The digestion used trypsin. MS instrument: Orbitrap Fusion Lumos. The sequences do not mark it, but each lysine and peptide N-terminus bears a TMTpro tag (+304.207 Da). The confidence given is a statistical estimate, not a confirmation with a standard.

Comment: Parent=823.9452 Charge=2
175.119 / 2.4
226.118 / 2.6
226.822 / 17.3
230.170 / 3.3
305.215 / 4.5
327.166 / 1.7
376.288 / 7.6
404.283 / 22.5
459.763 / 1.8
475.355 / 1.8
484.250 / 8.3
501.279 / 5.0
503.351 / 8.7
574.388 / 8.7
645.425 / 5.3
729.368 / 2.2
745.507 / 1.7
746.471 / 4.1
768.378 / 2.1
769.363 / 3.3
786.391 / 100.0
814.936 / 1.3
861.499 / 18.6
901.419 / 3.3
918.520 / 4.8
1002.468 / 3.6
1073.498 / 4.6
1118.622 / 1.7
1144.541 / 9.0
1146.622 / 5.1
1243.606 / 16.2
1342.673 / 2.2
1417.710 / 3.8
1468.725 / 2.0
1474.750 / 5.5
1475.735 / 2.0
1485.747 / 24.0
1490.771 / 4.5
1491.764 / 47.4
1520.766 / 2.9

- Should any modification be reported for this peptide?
  No reportable modification.

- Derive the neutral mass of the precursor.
  1645.876 Da, which is the difference m/z − 1.00728 multiplied by 2.

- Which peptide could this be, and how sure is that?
  VVAATDGPMPQTR
Estimated confidence: 99%

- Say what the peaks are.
  175.119 y1 | 501.279 y4 | 729.368 y6 | 786.391 y7 | 901.419 y8 | 1002.468 y9 | 1073.498 y10 | 1144.541 y11 | 1243.606 y12 | 404.283 b1 | 503.351 b2 | 574.388 b3 | 645.425 b4 | 746.471 b5 | 861.499 b6 | 918.520 b7 | 1146.622 b9 | 484.250 y4-NH3 | 768.378 y7-H2O | 769.363 y7-NH3 | 376.288 a1 | 475.355 a2 | 1118.622 a9 | 814.936 prec-H2O(2+) | 226.118 internal-PQ | 327.166 internal-PQT | 305.215 cleaved tag